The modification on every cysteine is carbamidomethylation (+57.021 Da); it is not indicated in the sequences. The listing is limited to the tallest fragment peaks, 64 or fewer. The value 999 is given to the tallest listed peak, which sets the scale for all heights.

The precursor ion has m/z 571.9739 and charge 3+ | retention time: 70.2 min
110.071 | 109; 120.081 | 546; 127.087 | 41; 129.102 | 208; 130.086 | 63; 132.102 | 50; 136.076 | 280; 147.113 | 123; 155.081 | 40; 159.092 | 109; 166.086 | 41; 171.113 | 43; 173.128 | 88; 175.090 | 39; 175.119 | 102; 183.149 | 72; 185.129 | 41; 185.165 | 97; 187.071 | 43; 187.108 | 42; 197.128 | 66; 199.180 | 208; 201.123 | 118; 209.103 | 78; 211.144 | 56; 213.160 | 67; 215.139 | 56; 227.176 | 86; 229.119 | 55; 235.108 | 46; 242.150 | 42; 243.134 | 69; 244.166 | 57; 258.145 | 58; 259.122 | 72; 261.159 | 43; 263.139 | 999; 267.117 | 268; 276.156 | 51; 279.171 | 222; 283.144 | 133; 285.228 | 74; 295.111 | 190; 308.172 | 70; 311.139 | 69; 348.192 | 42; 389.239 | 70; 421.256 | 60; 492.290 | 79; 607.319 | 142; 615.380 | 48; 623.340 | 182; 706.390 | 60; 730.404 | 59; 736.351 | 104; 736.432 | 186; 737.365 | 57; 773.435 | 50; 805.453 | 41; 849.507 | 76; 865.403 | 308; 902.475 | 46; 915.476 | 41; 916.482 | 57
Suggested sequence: HAVIADEELLSFIEK
Estimated confidence: 99%
Could also be: nothing close
Modifications: none; Formula: C78H124N18O25; Precursor mass error: +0.8 ppm; Backbone bonds with an ion: 10 of 14; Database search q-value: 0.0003; Neutral mass: 1712.900 Da
Fragment ions: 110.071 -> imm H; 120.081 -> imm F; 129.102 -> y1-H2O; 130.086 -> y1-NH3; 147.113 -> y1; 209.103 -> b2; 258.145 -> y2-H2O; 276.156 -> y2; 308.172 -> b3; 348.192 -> int LSF; 389.239 -> y3; 421.256 -> b4; 492.290 -> b5; 607.319 -> b6; 623.340 -> y5; 849.507 -> y7; 865.403 -> b8

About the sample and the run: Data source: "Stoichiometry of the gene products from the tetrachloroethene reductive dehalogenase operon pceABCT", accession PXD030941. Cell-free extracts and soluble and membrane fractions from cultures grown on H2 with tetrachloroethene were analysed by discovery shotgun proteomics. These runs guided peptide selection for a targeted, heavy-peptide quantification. enzyme=trypsin. Run on Orbitrap Exploris 480.